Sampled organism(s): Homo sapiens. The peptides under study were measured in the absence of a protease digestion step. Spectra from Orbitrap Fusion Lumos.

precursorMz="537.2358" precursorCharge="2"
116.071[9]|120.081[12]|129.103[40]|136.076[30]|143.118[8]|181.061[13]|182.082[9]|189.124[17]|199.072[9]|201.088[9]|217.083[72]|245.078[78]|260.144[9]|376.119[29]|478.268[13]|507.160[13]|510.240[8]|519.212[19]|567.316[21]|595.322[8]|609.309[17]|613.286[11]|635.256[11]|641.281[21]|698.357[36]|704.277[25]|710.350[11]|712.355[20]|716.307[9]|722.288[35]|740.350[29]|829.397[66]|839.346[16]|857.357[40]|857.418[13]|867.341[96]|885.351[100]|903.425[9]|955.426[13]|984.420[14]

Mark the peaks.
y2+ +VA (189.124), y5+ +KSY (567.316), y6+ +M (698.357), y7+ +M (829.397), b2+ +DE (245.078), b3+ +M (376.119), b4+ +M (507.160), b5+ +K (635.256), b6+ +S (722.288), b7+ +Y (885.351), b8+ +V (984.420), b6-H2O+ (704.277), b7-H2O+ (867.341), a2+ (217.083), a7+ (857.357), internal MK (260.144), internal KSYV (478.268), internal MKSY (510.240), immonium Y (136.076)

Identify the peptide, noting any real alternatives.
DEMMKSYVA
Match confidence: 99%
Close rivals: nothing close

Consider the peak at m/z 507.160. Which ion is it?
The peak at m/z 507.160 is the ion b4+, which here means the first 4 residues (DEMM), charge 1+.

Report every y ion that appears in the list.
y2, y5, y6 and y7.

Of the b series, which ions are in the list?
b2, b3, b4, b5, b6, b7 and b8.

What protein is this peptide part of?
DNA-dependent protein kinase catalytic subunit (PRKDC, P78527), residues 877 to 885.